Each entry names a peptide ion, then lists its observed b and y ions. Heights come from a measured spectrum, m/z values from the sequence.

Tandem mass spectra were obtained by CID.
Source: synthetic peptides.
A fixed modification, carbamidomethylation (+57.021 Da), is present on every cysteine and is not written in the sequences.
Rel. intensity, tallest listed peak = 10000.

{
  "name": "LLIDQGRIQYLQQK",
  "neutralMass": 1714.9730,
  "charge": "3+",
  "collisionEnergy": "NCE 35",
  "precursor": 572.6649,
  "mz": [745.4097, 688.8677, 227.1754, 631.3542, 567.3250, 801.9517, 516.3140, 455.2794, 455.2864, 519.3087, 340.1923, 340.2595, 679.3774, 807.4359, 398.7374, 538.8142, 600.8404, 583.3450, 909.5516, 796.4676, 785.4410, 403.2299, 920.5200, 640.3665, 657.3824, 275.1714, 1037.6102],
  "intensity": [10000, 2971, 1353, 741, 591, 549, 265, 265, 265, 247, 232, 232, 201, 168, 158, 108, 106, 97, 71, 57, 52, 48, 47, 40, 37, 13, 6],
  "assignment": ["y12++", "y11++", "b2", "y10++", "y9++", "y13++", "y4", "b8++", "b4", "b9++", "y5++", "b3", "y5", "y6", "b7++", "y8++", "b10++", "b5", "b8", "b7", "b13++", "y3", "y7", "b6", "b11++", "y2", "b9"]
}

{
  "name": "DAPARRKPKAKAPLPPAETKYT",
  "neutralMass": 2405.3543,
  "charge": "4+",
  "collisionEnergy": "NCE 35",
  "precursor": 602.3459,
  "mz": [750.9597, 453.7320, 809.4039, 693.8850, 565.6774, 694.4177, 906.4567, 708.4198, 708.7515, 666.0532, 632.3707, 632.7070, 462.9258, 463.2809, 589.3564, 645.8913, 405.2056, 712.3512, 594.3190, 283.1288, 763.1060, 512.2715, 948.0523, 948.5569, 641.3141, 684.7407, 580.6733, 764.4497, 667.3634, 430.9300, 610.3727, 546.3253, 806.4589, 439.2467, 510.2740, 510.8067, 411.2238, 511.2623, 998.5762, 298.1752, 265.8243, 284.1241, 398.2328, 795.4584, 870.5063, 407.2509, 740.7707, 446.7592, 1019.5408, 321.1607, 1020.6061, 187.0713, 223.1260, 892.5112, 1315.7256, 1116.5935, 1187.6306, 256.1348],
  "intensity": [10000, 7451, 2178, 1420, 968, 889, 801, 706, 706, 663, 638, 638, 604, 460, 430, 371, 350, 314, 241, 210, 183, 155, 121, 121, 116, 109, 104, 78, 76, 72, 68, 65, 62, 60, 50, 50, 50, 44, 40, 37, 37, 34, 34, 22, 22, 19, 17, 15, 13, 9, 9, 8, 4, 3, 1, 1, 1, 1],
  "assignment": ["b14++", "y8++", "y7", "y13++", "b16+++", "b13++", "y8", "y19+++", "b20+++", "b19+++", "b18+++", "y17+++", "y13+++", "b13+++", "b17+++", "b12++", "y7++", "y6", "y11++", "y2", "b21+++", "y4", "b18++", "y17++", "y5", "y18+++", "y16+++", "y21+++", "b6", "b12+++", "b11++", "b10++", "y15++", "y12+++", "y9++", "b9++", "y3", "b5", "b19++", "b8+++", "b7+++", "b3", "b7++", "b7", "y16++", "b11+++", "y20+++", "b8++", "y9", "y5++", "b9", "b2", "b6+++", "b8", "y12", "y10", "y11", "b5++"]
}

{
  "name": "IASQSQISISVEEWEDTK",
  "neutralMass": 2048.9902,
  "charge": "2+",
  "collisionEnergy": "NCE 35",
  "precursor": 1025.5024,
  "mz": [1322.6111, 807.3519, 889.9258, 400.2191, 1122.4950, 936.3945, 933.4418, 728.3937, 782.3805, 1035.4629, 1435.6951, 968.9604, 661.8091, 928.5098, 615.3097, 678.3093, 1235.5790, 1563.7537, 1243.6528, 1778.8444, 1372.6954, 1650.7858, 492.2300, 815.4258, 718.3512, 1558.7748, 1687.8174, 1114.6102, 618.2932, 561.7511, 363.1874, 1936.9135, 1802.8444, 487.2511],
  "intensity": [10000, 9458, 7588, 7271, 5181, 3801, 3506, 2600, 2268, 2181, 2167, 2079, 1592, 1404, 1272, 1224, 1048, 972, 878, 877, 834, 762, 682, 626, 537, 499, 447, 356, 342, 330, 246, 223, 221, 147],
  "assignment": ["y11", "y6", "y15++", "b4", "y9", "y7", "y16++", "b7", "y13++", "y8", "y12", "y17++", "y11++", "b9", "b6", "y5", "y10", "y13", "b12", "y15", "b13", "y14", "y4", "b8", "y12++", "b14", "b15", "b11", "y10++", "y9++", "y3", "y17", "b16", "b5"]
}